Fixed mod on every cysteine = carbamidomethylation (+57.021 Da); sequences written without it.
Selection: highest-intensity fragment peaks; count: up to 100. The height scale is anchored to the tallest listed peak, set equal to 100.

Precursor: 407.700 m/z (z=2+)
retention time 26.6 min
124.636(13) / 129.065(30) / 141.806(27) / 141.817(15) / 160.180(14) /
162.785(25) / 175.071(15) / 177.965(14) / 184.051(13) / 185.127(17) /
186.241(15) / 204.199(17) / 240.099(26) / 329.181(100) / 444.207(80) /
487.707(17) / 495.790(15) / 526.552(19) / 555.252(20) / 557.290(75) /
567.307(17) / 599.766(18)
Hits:
1. QISDGER[Label:13C(6)15N(4)] (0.80)
Neutral mass: 813.385 Da
Peak identities: y1 (185.127); b3 (329.181); b4 (444.207)

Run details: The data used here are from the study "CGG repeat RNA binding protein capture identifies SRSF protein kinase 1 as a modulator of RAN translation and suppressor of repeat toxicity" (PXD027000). The sample derives from Homo sapiens. The study captures proteins bound to CGG repeat RNA inside cells to find regulators of repeat-associated non-AUG (RAN) translation in FXTAS. HEK293T cells were SILAC-labelled, with light cells expressing a PP7-tagged AUG-nLuc control RNA, medium cells a CGG100 repeat RNA and heavy cells a GGGGCC70 repeat RNA. Tagged RNAs were pulled down via FLAG-tagged PP7 coat protein under basal conditions or after thapsigargin-induced stress, in two independent experiments. Recorded for this sample: strain: HEK293T; material: cells; extract: FLAG pull-down of PP7-tagged RNA. Proteolytic enzyme: trypsin. Fragmentation by HCD; spectra measured on Orbitrap Fusion.